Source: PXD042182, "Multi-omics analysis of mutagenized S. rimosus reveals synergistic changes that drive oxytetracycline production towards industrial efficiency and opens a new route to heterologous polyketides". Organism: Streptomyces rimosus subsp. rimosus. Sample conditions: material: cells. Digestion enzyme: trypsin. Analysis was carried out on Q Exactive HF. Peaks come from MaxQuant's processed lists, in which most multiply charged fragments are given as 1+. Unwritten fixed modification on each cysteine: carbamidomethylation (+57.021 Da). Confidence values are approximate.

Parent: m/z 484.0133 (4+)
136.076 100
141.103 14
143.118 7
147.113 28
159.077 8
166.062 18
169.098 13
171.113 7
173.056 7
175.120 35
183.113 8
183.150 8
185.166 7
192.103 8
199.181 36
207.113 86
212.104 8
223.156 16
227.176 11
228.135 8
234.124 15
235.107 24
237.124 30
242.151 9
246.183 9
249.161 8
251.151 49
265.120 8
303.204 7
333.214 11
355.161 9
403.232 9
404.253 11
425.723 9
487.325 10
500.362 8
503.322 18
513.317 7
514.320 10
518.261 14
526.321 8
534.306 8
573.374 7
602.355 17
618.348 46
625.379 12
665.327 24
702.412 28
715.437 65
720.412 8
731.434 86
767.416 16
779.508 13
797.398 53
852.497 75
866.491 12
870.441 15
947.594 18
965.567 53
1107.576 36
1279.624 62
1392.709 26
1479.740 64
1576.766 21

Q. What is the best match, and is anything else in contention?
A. {"ILLNSLGDKECRPVYR": "very high, 99%"}

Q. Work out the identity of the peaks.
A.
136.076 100 Imm-Y
141.103 14 unknown
143.118 7 unknown
147.113 28 unknown
159.077 8 unknown
166.062 18 unknown
169.098 13 unknown
171.113 7 unknown
173.056 7 unknown
175.120 35 y1+
183.113 8 unknown
183.150 8 unknown
185.166 7 unknown
192.103 8 unknown
199.181 36 a2+
207.113 86 unknown
212.104 8 unknown
223.156 16 unknown
227.176 11 b2+
228.135 8 unknown
234.124 15 unknown
235.107 24 unknown
237.124 30 unknown
242.151 9 unknown
246.183 9 unknown
249.161 8 unknown
251.151 49 unknown
265.120 8 unknown
303.204 7 unknown
333.214 11 unknown
355.161 9 unknown
403.232 9 unknown
404.253 11 unknown
425.723 9 y6++
487.325 10 unknown
500.362 8 unknown
503.322 18 unknown
513.317 7 unknown
514.320 10 unknown
518.261 14 unknown
526.321 8 unknown
534.306 8 y4+
573.374 7 unknown
602.355 17 unknown
618.348 46 unknown
625.379 12 unknown
665.327 24 unknown
702.412 28 unknown
715.437 65 unknown
720.412 8 unknown
731.434 86 unknown
767.416 16 unknown
779.508 13 unknown
797.398 53 y13++
852.497 75 unknown
866.491 12 unknown
870.441 15 unknown
947.594 18 unknown
965.567 53 unknown
1107.576 36 y8+
1279.624 62 y10+
1392.709 26 y11+
1479.740 64 y12+
1576.766 21 y13-NH3+

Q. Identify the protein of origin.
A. Histidine--tRNA ligase (hisS, A0ABY3ZAT1), residues 163 to 178.

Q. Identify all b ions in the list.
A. b2.

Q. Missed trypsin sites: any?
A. Missed sites: 1, after K9.

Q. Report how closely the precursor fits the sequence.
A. The deviation from the calculated m/z of 484.0136 is -0.5 ppm.